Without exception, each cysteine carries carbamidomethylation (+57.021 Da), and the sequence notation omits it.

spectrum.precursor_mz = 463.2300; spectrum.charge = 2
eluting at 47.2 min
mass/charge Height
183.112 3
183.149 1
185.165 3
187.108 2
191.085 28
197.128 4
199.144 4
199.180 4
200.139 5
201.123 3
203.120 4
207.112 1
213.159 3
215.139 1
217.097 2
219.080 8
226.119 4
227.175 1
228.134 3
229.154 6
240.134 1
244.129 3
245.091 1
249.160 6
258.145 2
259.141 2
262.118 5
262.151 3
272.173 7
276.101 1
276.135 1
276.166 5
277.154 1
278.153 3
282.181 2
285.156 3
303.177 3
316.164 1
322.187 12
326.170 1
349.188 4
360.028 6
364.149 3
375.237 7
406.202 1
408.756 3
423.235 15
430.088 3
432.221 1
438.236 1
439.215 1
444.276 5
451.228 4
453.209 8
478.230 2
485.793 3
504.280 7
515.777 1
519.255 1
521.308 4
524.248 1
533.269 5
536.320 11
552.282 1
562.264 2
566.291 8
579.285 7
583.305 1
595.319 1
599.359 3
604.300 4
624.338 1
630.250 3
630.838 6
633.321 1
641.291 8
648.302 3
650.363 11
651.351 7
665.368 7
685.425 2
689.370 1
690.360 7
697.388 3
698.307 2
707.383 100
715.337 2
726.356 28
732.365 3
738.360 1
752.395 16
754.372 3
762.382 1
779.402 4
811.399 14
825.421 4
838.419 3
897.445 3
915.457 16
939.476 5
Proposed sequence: SMGNLFTR
Confidence: almost certain
Cleavages seen: 6 of 7 | Species: Homo sapiens | Measured neutral mass: 924.445 Da | Order not fixed by the main ion series: T7-R8
Marked peaks:
* 191.085 = a2+
* 219.080 = b2+
* 259.141 = y2-NH3+
* 276.101 = b3+
* 276.166 = y2+
* 285.156 = int. GNL
* 423.235 = y3+
* 432.221 = int. GNLF
* 536.320 = y4+
* 650.363 = y5+
* 689.370 = y6-H2O+
* 690.360 = y6-NH3+
* 707.383 = y6+
* 838.419 = y7+

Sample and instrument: The biological material was derived from Homo sapiens. Sample details: material: exosomes (extracellular vesicles) from AML blasts; clinical group: acute myeloid leukemia; method: LC-MS/MS, Q Exactive. The protease used was trypsin. The data were collected using HCD fragmentation.